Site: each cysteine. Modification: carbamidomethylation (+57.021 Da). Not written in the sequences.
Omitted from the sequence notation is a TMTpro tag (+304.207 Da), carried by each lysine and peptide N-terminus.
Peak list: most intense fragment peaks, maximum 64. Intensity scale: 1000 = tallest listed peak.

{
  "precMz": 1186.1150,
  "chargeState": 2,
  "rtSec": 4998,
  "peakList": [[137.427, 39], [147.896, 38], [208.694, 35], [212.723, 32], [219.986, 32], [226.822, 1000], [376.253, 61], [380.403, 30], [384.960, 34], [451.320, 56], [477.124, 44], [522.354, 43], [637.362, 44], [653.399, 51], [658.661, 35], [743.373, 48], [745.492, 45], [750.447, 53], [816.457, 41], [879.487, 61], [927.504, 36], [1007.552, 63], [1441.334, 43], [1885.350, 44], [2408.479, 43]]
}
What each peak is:
| m/z | ion |
|---|---|
| 1007.552 | b6 |
| 879.487 | b5 |
| 376.253 | b1 |
| 451.320 | y1 |
| 750.447 | b4 |
| 653.399 | y3 |
| 637.362 | b3 |
| 522.354 | y2 |
| 816.457 | y4 |
Ranked matches:
#1 AFNIEQATFNDYMAK (confidence 99%)
Modifications: only the fixed ones; Theoretical neutral mass: 2370.2175 Da; Precursor mass error: -0.9 ppm; Matched intensity: 23%; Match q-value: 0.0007; Residues the ladder does not order: F2-N3, A7-D11

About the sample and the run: The digesting enzyme was trypsin. MS used: Orbitrap Fusion Lumos.